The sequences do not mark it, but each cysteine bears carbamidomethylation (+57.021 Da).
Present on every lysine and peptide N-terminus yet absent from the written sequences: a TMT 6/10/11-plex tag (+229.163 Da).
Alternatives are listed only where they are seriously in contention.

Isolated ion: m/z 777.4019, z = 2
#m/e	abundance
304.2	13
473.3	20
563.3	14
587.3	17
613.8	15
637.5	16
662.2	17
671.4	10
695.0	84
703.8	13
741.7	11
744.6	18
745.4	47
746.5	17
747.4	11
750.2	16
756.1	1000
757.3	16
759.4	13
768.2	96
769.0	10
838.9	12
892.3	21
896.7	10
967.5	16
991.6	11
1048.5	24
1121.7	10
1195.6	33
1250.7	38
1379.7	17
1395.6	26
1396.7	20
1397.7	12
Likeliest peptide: EFGVGTSTIEER, 90%
Modifications: only the fixed ones
Monoisotopic mass: 1552.7936 Da
Cleavages seen: 5 of 11
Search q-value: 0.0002
Source protein: unspecific monooxygenase (Cyp2t1, E9PSZ7)
Location: 148-159
Stretches of unproven order: G3-V4, G5-E10
Peak identities: 892.3 -> y8 | 1048.5 -> y10 | 1195.6 -> y11 | 1250.7 -> b10 | 1379.7 -> b11 | 768.2 -> prec-H2O²⁺

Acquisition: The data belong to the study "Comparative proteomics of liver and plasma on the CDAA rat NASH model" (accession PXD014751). Sample species: Rattus norvegicus. The sample: strain: Han Wistar (RjHan:WI); time: 12 weeks on diet; diet: CDAA and CSAA animals mixed in one TMT plex. The proteins underwent trypsin digestion. Peptides were fragmented with CID and the spectra were recorded on Orbitrap Fusion Lumos. Low-resolution MS/MS; allow 0.5 m/z on fragment masses.